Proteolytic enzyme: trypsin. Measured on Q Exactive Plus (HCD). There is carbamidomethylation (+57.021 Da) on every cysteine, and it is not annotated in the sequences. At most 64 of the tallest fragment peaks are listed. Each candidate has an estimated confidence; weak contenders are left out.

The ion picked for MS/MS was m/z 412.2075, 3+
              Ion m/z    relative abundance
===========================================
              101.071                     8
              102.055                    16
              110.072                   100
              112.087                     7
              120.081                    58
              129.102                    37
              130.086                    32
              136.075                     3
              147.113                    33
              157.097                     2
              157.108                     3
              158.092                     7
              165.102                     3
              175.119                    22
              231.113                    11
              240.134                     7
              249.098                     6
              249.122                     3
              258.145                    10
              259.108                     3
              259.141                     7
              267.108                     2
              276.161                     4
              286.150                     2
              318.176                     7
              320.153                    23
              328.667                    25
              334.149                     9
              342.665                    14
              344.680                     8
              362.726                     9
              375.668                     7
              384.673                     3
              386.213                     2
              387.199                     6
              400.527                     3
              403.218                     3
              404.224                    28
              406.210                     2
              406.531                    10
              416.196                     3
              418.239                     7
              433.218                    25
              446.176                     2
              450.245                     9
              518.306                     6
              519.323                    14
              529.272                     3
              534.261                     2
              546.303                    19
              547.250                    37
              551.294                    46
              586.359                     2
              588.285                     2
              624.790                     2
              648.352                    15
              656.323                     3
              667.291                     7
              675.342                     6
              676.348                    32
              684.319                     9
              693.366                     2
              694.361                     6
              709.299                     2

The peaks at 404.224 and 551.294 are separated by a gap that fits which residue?
The gap equals 147.070 and corresponds to phenylalanine (F), which has a residue mass of 147.068.

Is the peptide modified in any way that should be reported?
None to report.

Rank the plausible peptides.
RFENHFQTR (99%)

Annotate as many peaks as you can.
y(1) 175.119, y(3) 404.224, y(4) 551.294, y(5)++ 344.680, b(3) 433.218, b(5) 684.319, b(5)++ 342.665, b(6)++ 416.196, y(1)-H2O 157.108, y(1)-NH3 158.092, y(2)-NH3 259.141, y(3)-H2O 386.213, y(3)-NH3 387.199, y(4)-NH3 534.261, b(5)-NH3 667.291, b(5)-NH3++ 334.149, a(5) 656.323, precursor-NH3+++ 406.531, immonium Q 101.071, immonium E 102.055, immonium H 110.072, immonium R-NH3 112.087, immonium F 120.081

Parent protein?
DnaJ homolog subfamily B member 9 (DNAJB9, Q9UBS3), residues 136 to 144.

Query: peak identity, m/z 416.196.
That's b(6)++ at m/z 416.196, in other words the first 6 residues (RFENHF), charge 2+.

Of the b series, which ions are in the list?
b3, b5 and b6.